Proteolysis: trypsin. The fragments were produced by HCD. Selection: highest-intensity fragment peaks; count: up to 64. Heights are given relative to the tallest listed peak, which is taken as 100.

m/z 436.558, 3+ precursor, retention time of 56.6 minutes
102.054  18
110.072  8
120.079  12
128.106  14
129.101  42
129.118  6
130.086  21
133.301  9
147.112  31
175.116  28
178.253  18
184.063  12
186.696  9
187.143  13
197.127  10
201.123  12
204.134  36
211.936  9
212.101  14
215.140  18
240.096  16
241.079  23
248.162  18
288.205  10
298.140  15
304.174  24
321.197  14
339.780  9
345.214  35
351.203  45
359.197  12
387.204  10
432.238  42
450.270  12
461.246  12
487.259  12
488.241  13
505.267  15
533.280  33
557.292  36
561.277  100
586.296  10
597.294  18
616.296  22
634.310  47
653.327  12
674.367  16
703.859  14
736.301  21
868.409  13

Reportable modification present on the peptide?
Negative.

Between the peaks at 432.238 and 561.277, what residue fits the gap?
The peaks are 129.039 apart, matching glutamate (E) with residue mass 129.043.

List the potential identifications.
RFQELEQETK - 99%

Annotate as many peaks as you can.
102.054,E immonium
120.079,F immonium
130.086,y1-NH3
147.112,y1
248.162,y2
304.174,b2
359.197,y3-H2O
432.238,b3
487.259,y4-H2O
488.241,y4-NH3
505.267,y4
561.277,b4
616.296,y5-H2O
634.310,y5
674.367,b5

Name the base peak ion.
The peak at m/z 561.277 is b4: the first 4 residues (RFQE), charge 1+.

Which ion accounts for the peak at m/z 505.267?
The peak at m/z 505.267 belongs to y4, i.e. the last 4 residues (QETK), charge 1+.

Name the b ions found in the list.
b2, b3, b4 and b5.